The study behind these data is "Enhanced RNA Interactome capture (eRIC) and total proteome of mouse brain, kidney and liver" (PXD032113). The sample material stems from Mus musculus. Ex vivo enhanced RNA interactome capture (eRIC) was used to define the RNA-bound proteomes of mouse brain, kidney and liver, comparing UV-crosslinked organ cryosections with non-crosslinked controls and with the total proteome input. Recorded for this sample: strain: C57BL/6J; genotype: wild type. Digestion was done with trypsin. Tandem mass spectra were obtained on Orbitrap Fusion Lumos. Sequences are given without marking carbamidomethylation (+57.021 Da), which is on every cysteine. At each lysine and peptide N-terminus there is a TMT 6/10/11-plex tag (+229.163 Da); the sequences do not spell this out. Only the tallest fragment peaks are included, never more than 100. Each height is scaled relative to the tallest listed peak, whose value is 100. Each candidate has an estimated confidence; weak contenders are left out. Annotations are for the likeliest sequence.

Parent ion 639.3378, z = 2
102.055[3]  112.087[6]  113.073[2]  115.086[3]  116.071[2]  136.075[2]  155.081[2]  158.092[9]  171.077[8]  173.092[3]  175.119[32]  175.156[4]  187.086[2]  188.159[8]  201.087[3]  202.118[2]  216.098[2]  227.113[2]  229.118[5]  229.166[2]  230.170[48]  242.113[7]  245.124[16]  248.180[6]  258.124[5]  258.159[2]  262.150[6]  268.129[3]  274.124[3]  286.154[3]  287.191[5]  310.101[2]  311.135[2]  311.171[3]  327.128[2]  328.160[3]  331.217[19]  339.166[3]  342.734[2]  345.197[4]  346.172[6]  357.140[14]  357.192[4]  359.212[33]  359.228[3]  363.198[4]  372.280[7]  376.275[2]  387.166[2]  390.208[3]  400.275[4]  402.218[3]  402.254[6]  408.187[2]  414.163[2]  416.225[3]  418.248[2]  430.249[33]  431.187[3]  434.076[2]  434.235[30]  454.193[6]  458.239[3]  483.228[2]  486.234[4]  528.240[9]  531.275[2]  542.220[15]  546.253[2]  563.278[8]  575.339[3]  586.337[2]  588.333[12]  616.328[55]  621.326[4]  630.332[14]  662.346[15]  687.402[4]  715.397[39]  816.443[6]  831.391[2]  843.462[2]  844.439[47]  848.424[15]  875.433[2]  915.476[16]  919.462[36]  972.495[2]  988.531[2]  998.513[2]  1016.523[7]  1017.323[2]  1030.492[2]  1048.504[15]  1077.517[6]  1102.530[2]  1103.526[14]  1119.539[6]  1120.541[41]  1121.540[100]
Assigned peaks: y1 (175.119); y2 (262.150); y3 (363.198); y4 (434.235); y5 (563.278); y6 (662.346); y7 (848.424); y8 (919.462); b1 (359.212); b2 (430.249); b3 (616.328); b4 (715.397); b5 (844.439); b6 (915.476); b7 (1016.523); y1-NH3 (158.092); y2-NH3 (245.124); y3-NH3 (346.172); y4-H2O (416.225); y5-NH3 (546.253); y7-NH3 (831.391); b7-H2O (998.513); a1 (331.217); a2 (402.254); a3 (588.333); a4 (687.402); a5 (816.443); a7 (988.531); parent-H2O++ (630.332); int(AT-H2O) (155.081); int(AT) (173.092); int(EA) (201.087); int(VE) (229.118); int(AW) (258.124); int(WV-CO) (258.159); int(WV) (286.154); int(AWV) (357.192); int(AWVE) (486.234); E immonium (102.055); R-NH3 immonium (112.087); tag ion (230.170)
Candidate peptides:
- EAWVEATSR	high, 99%
Modified residues: only the fixed ones
Elemental formula: C53[13C]4H89N14[15N]O18
Calculated mass: 1276.6615 Da
Precursor mass error: -0.3 ppm
Share of listed intensity explained: 60%
Bond coverage: 8 of 8
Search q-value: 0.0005
Organism: Mus musculus
Precursor neutral mass: 1276.661 Da